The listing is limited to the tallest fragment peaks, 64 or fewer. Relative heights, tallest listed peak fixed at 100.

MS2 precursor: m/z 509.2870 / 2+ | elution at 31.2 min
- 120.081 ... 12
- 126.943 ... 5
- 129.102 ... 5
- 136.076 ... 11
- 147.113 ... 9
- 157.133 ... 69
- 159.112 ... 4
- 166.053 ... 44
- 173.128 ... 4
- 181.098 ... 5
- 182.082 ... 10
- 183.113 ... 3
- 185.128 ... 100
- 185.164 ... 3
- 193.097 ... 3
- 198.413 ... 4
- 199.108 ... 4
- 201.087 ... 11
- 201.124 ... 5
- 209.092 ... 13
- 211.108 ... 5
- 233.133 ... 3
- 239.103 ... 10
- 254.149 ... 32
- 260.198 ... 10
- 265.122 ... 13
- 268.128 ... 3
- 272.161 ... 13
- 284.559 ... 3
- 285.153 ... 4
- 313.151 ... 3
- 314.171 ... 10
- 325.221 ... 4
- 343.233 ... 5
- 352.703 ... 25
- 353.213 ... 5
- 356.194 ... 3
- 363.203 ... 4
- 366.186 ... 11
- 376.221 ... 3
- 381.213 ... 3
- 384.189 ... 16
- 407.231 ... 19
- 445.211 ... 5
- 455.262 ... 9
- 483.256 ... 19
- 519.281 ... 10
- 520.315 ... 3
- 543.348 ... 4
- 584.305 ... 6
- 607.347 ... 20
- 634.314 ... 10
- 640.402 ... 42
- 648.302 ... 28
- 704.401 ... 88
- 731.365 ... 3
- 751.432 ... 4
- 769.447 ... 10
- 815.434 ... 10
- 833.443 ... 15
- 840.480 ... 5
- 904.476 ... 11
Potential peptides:
1. LAEPSLM(ox)LK - very strong
Molecular formula: C45H80N10O14S
Monoisotopic mass: 1016.5576 Da
Cleavages seen: 8 of 8
Protein match: Catenin beta (AWC38_SpisGene11330, A0A2B4S4W6)
Protein's organism: Stylophora pistillata
Peaks accounted for:
y1-H2O: 129.102
y1: 147.113
a2: 157.133
internal-SL-CO: 173.128
internal-SL-H2O: 183.113
b2: 185.128
internal-AE: 201.087
internal-SL: 201.124
y2: 260.198
b3: 314.171
y3-CH4SO: 343.233
y6²⁺: 352.703
y3: 407.231
internal-PSLM(ox): 445.211
y4: 520.315
y5-CH4SO: 543.348
y5: 607.347
y6-CH4SO: 640.402
y6: 704.401
y7-CH4SO: 769.447
y7-H2O: 815.434
y7: 833.443
y8-CH4SO: 840.480
y8: 904.476

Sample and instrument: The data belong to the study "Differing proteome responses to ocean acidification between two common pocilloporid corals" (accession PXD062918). Sample organism: Stylophora pistillata. Sample conditions: material: whole body tissue; treatment: seawater pCO2 ~940 ppm; time: 62 days; medium: seawater at 28 C; method: Q Exactive HF, label-free. Digestion was done with trypsin. Tandem mass spectra were obtained by HCD.